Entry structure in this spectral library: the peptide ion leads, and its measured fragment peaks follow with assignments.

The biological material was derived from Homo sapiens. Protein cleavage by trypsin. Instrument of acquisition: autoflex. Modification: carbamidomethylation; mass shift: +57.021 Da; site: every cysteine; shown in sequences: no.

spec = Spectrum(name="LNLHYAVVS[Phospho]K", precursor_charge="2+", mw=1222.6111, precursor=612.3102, x=np.array([183.112,216.136,223.159,228.133,244.127,273.141,285.147,297.198,315.203,329.121,342.220,357.206,365.190,393.216,414.269,433.249,438.217,449.766,450.259,450.281,452.290,454.210,460.262,471.235,478.279,485.249,485.306,497.239,498.749,506.786,512.237,512.270,512.766,528.253,532.283,537.303,554.261,554.320,554.811,563.322,571.300,584.316,599.292,615.347,641.340,648.369,657.346,695.352,712.375,783.440,785.428,811.444,812.459,880.490,898.510,910.509,911.515,912.448,996.485,997.532,1012.561,1023.530,1075.494,1075.520]), h=np.array([2,5,3,5,1,2,2,2,5,2,3,1,3,6,2,2,1,4,3,5,2,1,1,4,6,2,4,1,2,9,3,2,4,3,1,2,1,2,9,100,1,4,2,1,4,25,2,1,12,2,27,7,1,1,12,2,2,4,2,3,4,1,1,1]), label=["","y2-H3PO4+","","b2+","","","","","y3-H3PO4+","","","","NLH internal","y7-H3PO4++","y4-H3PO4+","","","y8-H3PO4++","","a4+","","","b4-H2O+","HYAV internal","b4+","LHYA internal","y5-H3PO4+","","y8++","y9-H3PO4++","","","","NLHY internal","","","","","","parent-H3PO4++","","","","","b5+","y6-H3PO4+","","b6-NH3+","b6+","","y7-H3PO4+","b7+","","","y8-H3PO4+","b8+","b8+ isotope","","y8+","","y9-H3PO4+","","",""])
Chance of being right: 99%